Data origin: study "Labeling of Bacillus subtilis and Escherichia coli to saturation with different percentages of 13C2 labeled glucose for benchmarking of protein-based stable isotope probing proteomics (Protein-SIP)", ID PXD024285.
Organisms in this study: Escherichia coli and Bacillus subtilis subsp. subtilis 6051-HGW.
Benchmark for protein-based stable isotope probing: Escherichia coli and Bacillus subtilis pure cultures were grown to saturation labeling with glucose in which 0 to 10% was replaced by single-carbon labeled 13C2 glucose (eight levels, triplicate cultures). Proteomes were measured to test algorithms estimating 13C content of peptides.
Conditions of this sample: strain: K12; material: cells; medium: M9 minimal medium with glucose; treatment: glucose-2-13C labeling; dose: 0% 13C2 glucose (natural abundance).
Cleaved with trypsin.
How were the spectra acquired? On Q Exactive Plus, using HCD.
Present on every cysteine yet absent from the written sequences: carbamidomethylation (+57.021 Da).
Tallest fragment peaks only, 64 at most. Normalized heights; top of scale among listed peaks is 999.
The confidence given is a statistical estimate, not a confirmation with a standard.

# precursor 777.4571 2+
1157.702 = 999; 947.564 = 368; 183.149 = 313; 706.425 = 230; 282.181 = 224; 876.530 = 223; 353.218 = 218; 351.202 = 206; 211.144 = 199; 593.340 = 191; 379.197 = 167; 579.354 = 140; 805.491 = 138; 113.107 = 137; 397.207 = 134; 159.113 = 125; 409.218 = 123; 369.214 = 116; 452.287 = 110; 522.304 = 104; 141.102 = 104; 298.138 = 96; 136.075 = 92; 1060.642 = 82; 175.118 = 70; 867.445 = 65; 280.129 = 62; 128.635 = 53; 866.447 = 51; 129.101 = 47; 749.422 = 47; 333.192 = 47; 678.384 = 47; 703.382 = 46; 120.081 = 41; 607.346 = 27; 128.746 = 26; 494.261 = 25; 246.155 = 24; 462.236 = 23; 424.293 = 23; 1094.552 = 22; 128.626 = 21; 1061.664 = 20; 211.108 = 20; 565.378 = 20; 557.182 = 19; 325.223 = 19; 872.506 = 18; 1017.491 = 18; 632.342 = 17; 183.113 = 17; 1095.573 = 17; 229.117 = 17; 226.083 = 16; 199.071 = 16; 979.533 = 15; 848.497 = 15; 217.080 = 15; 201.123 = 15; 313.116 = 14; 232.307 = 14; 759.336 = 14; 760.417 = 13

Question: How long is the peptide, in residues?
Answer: The peptide has 15 residues.

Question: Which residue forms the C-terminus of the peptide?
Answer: R = arginine.

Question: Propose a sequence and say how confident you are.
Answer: [Gln->pyro-Glu]-QVSVPLAAVLAIYAR (0.99)

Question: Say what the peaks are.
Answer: 1157.702: y11+, 947.564: y9+, 183.149: internal-PL-CO, 706.425: y6+, 282.181: internal-PLA, 876.530: y8+, 353.218: internal-PLAA, 211.144: internal-PL, 593.340: y5+, 379.197: b4-H2O+, 579.354: y11++, 805.491: y7+, 397.207: b4+, 409.218: y3+, 369.214: a4+, 452.287: internal-PLAAV, 522.304: y4+, 298.138: b3+, 136.075: imm(Y), 1060.642: y10+, 175.118: y1+, 280.129: b3-H2O+, 749.422: b8+, 678.384: b7+, 607.346: b6+, 494.261: b5+, 246.155: y2+, 211.108: b2+, 183.113: a2+, 848.497: b9+

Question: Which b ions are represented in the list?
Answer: b2, b3, b4, b5, b6, b7, b8 and b9.